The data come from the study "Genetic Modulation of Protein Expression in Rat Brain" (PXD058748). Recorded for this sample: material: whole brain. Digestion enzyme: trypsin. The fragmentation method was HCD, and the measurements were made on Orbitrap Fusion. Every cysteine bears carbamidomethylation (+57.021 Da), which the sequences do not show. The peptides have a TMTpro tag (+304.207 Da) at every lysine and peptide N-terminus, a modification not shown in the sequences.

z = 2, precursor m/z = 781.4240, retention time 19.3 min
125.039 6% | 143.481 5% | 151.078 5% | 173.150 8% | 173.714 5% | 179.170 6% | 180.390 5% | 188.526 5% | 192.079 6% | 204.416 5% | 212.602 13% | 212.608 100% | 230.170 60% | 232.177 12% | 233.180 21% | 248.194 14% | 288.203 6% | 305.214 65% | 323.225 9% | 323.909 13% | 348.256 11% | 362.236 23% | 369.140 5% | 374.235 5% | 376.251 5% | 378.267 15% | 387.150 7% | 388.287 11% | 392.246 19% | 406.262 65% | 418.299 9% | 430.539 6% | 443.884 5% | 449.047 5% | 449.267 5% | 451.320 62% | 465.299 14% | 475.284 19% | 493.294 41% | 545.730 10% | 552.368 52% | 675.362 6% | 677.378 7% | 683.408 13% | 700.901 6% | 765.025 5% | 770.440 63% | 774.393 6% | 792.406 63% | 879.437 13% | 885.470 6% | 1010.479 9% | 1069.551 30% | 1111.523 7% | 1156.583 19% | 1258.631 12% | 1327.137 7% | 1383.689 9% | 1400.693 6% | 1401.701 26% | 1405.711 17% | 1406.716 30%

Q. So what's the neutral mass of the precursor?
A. A neutral mass of 1560.833 Da follows from (m/z − 1.00728) × 2.

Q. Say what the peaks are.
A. 451.320 = y1 | 552.368 = y2 | 683.408 = y3 | 770.440 = y4 | 885.470 = y5 | 1069.551 = y7 | 1156.583 = y8 | 406.262 = b1 | 493.294 = b2 | 677.378 = b4 | 792.406 = b5 | 879.437 = b6 | 1010.479 = b7 | 1111.523 = b8 | 475.284 = b2-H2O | 774.393 = b5-H2O | 378.267 = a1 | 465.299 = a2 | 387.150 = internal SPSD | 305.214 = cleaved tag

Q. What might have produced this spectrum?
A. TSPSDSMTK (confidence 0.99)

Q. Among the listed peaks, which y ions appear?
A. y1, y2, y3, y4, y5, y7 and y8.